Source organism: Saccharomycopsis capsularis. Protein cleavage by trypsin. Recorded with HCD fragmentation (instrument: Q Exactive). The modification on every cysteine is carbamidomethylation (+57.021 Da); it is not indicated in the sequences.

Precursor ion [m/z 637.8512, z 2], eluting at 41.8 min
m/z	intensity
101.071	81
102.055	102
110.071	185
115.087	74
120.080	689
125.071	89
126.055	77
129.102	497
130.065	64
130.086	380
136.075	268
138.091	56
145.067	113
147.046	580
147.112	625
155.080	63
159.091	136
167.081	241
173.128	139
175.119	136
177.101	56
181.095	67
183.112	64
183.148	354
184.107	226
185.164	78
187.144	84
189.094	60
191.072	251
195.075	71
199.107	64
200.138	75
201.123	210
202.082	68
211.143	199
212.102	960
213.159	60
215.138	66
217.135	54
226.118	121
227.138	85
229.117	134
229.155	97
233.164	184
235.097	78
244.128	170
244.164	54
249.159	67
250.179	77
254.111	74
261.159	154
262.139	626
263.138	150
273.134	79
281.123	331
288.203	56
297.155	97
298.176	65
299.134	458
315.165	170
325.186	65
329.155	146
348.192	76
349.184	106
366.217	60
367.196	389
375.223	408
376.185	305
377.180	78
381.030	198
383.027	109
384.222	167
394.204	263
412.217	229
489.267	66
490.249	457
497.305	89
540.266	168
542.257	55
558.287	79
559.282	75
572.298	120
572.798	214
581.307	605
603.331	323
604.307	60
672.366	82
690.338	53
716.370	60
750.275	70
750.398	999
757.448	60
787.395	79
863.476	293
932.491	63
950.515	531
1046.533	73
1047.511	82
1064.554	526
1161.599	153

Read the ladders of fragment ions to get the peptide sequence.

Precursor record: m/z 637.8512 | charge 2+ | neutral mass 1273.688 Da.

Starting from water plus a proton (19.018), the y series reads from the C-terminus:
y1 147.112: +128.094 = K
y2 262.139: +115.027 = D
y3 375.223: +113.084 = L/I
y4 490.249: +115.026 = D
y5 603.331: +113.082 = L/I
y6 750.398: +147.067 = F
y7 863.476: +113.078 = L/I
y8 950.515: +87.039 = S
y9 1064.554: +114.039 = N
y10 1161.599: +97.045 = P
Mass difference, last y ion to MH+: 113.10 = L/I

For the b series, read from the N-terminus and start from a proton (1.007):
b2 211.143: +210.136 = maybe L/I + P; order not shown
b3 325.186: +114.043 = N
b4 412.217: +87.031 = S
b6 672.366: +260.149 = maybe F + L/I; order not shown

IPNSIFIDIDK is the matched peptide, and its calculated mass is 1273.692 Da. Note that the steps do not separate L from I.

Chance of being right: 99%
Interpreted peaks: 120.080 is immonium F | 129.102 is y(1)-H2O | 130.086 is y(1)-NH3 | 147.112 is y(1) | 173.128 is internal SI-CO | 183.112 is internal SI-H2O | 183.148 is a(2) | 184.107 is internal PN-CO | 201.123 is internal SI | 202.082 is internal NS | 211.143 is b(2) | 212.102 is internal PN | 229.117 is internal ID | 233.164 is internal IF-CO | 244.128 is y(2)-H2O | 261.159 is internal IF | 262.139 is y(2) | 281.123 is internal PNS-H2O | 297.155 is internal NSI-H2O | 299.134 is internal PNS | 315.165 is internal NSI | 325.186 is b(3) | 348.192 is internal SIF | 367.196 is y(6)-NH3^2 | 375.223 is y(3) | 376.185 is internal FID | 384.222 is a(4) | 394.204 is b(4)-H2O | 412.217 is b(4) | 489.267 is internal IFID | 490.249 is y(4) | 559.282 is internal PNSIF | 572.298 is y(10)-H2O^2 | 572.798 is y(10)-NH3^2 | 581.307 is y(10)^2 | 603.331 is y(5) | 672.366 is b(6) | 750.398 is y(6) | 863.476 is y(7) | 950.515 is y(8) | 1046.533 is y(9)-H2O | 1064.554 is y(9) | 1161.599 is y(10)